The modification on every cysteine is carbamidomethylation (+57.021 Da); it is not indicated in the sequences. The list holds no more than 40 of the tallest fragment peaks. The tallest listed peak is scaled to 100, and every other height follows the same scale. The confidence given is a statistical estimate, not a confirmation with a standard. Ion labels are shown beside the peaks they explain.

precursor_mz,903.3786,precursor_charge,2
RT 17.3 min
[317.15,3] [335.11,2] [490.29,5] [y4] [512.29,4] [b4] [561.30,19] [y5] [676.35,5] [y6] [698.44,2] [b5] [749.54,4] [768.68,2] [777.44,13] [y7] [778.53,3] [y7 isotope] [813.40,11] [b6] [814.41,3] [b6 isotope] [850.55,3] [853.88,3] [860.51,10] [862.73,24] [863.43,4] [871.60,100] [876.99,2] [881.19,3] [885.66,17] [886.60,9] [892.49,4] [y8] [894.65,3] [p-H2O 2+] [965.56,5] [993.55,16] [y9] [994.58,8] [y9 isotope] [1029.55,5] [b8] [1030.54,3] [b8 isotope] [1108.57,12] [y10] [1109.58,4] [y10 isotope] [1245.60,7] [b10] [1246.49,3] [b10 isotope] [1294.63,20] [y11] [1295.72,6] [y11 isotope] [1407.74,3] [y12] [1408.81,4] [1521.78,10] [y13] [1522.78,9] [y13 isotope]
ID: HM(ox)NLWDTDTDASNNR
Conf.: 0.99
Close rivals: n/a
Formula: C72H108N24O29S
Monoisotopic mass: 1804.7435 Da
Mass error: -0.5 ppm
Cleavages seen: 10 of 14
Species: Trypanosoma brucei
Measured neutral mass: 1804.743 Da
Residues the ladder does not order: H1-M2, S12-R15

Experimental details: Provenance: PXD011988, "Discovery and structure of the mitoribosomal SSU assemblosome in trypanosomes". Taxonomy: Trypanosoma brucei brucei TREU927. Affinity-purified small subunit assembly intermediate of the Trypanosoma brucei mitochondrial ribosome was analysed by LC-MS/MS to inventory mitoribosomal proteins and maturation factors. The inventory supported a cryo-EM structure. No comparison groups are designed. Protease for the digest: trypsin. Data were collected on LTQ Orbitrap Elite. Fragment masses are of low resolution, good to about 0.5 m/z.